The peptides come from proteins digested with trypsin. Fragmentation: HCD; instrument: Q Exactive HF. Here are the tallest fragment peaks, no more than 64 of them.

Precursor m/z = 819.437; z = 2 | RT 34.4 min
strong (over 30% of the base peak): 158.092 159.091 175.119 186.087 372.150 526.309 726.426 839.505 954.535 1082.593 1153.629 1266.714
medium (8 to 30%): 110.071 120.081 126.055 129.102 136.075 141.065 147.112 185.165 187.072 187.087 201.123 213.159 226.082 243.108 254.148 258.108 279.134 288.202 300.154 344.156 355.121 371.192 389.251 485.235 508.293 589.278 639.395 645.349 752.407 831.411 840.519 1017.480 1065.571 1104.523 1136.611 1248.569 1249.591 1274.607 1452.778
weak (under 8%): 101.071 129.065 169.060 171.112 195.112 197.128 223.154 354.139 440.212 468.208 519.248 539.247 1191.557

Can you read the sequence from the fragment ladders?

Charge 2+ and m/z 819.437 put the neutral mass of the precursor at 1636.859 Da.

The y ladder begins at 19.018 (water plus a proton) and is read from the C-terminus:
y1 175.119: +156.101 = R
y2 288.202: +113.083 = L/I
y3 389.251: +101.049 = T
y4 526.309: +137.058 = H
y5 639.395: +113.086 = L/I
y6 726.426: +87.031 = S
y7 839.505: +113.079 = L/I
y8 954.535: +115.030 = D
y9 1082.593: +128.058 = Q
y10 1153.629: +71.036 = A
y11 1266.714: +113.085 = L/I
y(n) 1452.778: +186.064 = a gap (could be W, or A + D, or E + G, in either order)
Last y ion to MH+: 185.09 = a gap (could be A + N, or G + Q, in either order)

Starting from a proton (1.007), the b series reads from the N-terminus:
b2 186.087: +185.080 = a gap (could be A + N, or G + Q, in either order)
b3 243.108: +57.021 = G
b4 372.150: +129.042 = E
b5 485.235: +113.085 = L/I

These steps get as far as {185.080}GELAQDLSLHTLR, leaving the gaps open. L is written for L/I.

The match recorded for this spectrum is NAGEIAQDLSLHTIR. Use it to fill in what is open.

185.080: NA, 185.080 by calculation
The whole peptide comes to 1636.853 Da, against 1636.859 measured.

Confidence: almost certain
Explained peaks: 175.12 y1 | 288.20 y2 | 389.25 y3 | 526.31 y4 | 639.40 y5 | 726.43 y6 | 839.51 y7 | 954.54 y8 | 1082.59 y9 | 1153.63 y10 | 1266.71 y11 | 1452.78 y13 | 186.09 b2 | 243.11 b3 | 372.15 b4 | 485.24 b5 | 508.29 y4-H2O | 1065.57 y9-NH3 | 1136.61 y10-NH3 | 169.06 b2-NH3 | 226.08 b3-NH3 | 354.14 b4-H2O | 355.12 b4-NH3 | 468.21 b5-NH3 | 539.25 b6-NH3 | 158.09 a2 | 344.16 a4 | 129.07 internal AG | 187.07 internal GE | 201.12 internal LS | 258.11 internal AGE | 300.15 internal GEI | 371.19 internal AGEI | 101.07 Imm-Q | 110.07 Imm-H